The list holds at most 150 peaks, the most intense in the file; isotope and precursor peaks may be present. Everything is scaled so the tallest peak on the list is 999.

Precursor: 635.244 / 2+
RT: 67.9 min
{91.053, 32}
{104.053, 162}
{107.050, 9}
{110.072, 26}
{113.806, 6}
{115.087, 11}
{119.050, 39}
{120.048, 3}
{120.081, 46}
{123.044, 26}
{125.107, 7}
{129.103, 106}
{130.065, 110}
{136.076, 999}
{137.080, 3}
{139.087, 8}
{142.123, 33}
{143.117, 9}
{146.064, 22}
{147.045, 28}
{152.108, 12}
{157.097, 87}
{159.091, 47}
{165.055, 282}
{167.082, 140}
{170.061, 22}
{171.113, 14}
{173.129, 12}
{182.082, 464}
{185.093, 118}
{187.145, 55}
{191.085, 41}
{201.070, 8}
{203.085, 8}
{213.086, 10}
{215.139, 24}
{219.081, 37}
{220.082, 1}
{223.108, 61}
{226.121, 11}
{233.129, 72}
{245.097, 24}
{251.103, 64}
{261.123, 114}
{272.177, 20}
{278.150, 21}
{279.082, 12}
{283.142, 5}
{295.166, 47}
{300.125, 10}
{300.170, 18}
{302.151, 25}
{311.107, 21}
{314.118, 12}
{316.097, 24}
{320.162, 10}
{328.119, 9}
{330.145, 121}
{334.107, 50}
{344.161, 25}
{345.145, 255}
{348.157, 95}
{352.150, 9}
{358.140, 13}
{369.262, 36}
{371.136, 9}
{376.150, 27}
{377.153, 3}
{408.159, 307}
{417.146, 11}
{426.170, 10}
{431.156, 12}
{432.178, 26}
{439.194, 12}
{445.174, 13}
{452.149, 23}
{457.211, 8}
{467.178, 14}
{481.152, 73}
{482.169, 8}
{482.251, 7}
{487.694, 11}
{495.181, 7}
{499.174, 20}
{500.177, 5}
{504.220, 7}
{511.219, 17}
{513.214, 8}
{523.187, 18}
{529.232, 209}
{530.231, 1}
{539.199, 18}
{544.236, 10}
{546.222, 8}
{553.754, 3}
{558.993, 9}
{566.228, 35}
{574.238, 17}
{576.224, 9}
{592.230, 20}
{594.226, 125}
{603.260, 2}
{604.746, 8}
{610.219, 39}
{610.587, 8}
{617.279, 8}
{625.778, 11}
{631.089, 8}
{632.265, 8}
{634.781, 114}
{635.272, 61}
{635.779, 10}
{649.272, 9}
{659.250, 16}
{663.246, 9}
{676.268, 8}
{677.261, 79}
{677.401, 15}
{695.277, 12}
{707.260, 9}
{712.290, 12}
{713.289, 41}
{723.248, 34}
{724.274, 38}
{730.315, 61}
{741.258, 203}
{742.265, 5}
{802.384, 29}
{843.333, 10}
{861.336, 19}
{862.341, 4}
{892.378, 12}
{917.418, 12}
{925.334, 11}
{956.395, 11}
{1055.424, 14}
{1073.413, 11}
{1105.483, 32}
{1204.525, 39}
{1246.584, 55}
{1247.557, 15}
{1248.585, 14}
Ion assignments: y1 at 182.082, y2 at 345.145, y3 at 432.178, y4 at 529.232, y5 at 676.268, b2 at 219.081, b3 at 334.107, b4 at 431.156, b5 at 594.226, b6 at 741.258, b8 at 925.334, y4-H2O at 511.219, b2-H2O at 201.070, b3-H2O at 316.097, b5-H2O at 576.224, b6-CH4SO at 677.261, b6-H2O at 723.248, a2 at 191.085, a5 at 566.228, int. PS-CO at 157.097, int. PS-H2O at 167.082, int. PS at 185.093, int. DP at 213.086, int. SY-CO at 223.108, int. PY-CO at 233.129, int. M[Oxidation]P at 245.097, int. SY at 251.103, int. PY at 261.123, int. YM[Oxidation] at 311.107, int. PSY-H2O at 330.145, int. PSY at 348.157, int. DPY at 376.150, int. PYM[Oxidation] at 408.159, int. DPYM[Oxidation] at 523.187, immonium M at 104.053, immonium Y at 136.076, immonium Y 13C at 137.080, b2 13C at 220.082, int. DPY 13C at 377.153, y4 13C at 530.231, b6 13C at 742.265
Top hit: MSDPYM[Oxidation]PSYY
Match probability: 0.99
Mods: oxidation on M6 | Formula: C57H76N10O19S2 | Calculated mass: 1268.4730 Da | Matched intensity: 63% | Backbone bonds with an ion: 8 of 9 | From protein: YTH domain-containing family protein 3 (YTHDF3, Q7Z739) | Position in protein: 52-61 | Order taken from the database: M1-S2

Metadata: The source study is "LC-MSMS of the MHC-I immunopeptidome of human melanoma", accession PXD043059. organism=Homo sapiens. The sample: extract: MHC class I immunoprecipitated peptides. Note that the peptides were measured with no protease digestion. Instrument of acquisition: orbitrap.